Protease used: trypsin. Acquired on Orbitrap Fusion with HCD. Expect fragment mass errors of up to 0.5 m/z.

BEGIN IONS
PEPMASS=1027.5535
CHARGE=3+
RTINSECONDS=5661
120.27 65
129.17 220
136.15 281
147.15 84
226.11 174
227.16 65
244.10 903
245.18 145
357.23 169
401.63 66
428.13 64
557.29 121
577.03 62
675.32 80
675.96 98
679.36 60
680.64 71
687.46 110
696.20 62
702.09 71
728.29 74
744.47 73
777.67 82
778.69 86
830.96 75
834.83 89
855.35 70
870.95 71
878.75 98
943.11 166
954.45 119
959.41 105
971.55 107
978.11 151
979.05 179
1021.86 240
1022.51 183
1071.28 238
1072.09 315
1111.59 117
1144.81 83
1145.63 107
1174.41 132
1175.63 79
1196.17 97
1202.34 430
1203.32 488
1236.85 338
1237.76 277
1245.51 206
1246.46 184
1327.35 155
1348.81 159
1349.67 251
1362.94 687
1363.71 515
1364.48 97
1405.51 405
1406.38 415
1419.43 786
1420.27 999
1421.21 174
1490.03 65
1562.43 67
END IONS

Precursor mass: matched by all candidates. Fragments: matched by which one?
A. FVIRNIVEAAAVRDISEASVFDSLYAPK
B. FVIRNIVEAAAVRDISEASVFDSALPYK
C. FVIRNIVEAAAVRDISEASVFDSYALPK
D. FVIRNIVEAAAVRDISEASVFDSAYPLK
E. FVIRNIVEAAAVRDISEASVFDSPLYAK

C, FVIRNIVEAAAVRDISEASVFDSYALPK. The counts of b and y ions that match are 13 for A, 11 for B, 17 for C, 13 for D and 11 for E.

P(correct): 99%
Interpreted peaks: 244.10 (y2); 1419.43 (b26^2); 1362.94 (b25^2); 1202.34 (b22^2); 1236.85 (b23-H2O^2); 136.15 (immonium Y); 1071.28 (b20^2); 129.17 (y1-H2O); 1245.51 (b23^2); 1022.51 (y9-NH3); 226.11 (y2-H2O); 357.23 (y3); 1327.35 (b24^2); 978.11 (b18^2); 557.29 (b10^2); 954.45 (b8-NH3); 971.55 (b8); 834.83 (b15^2); 147.15 (y1); 1144.81 (b21^2); 830.96 (b23^3); 680.64 (y19^3); 428.13 (y4)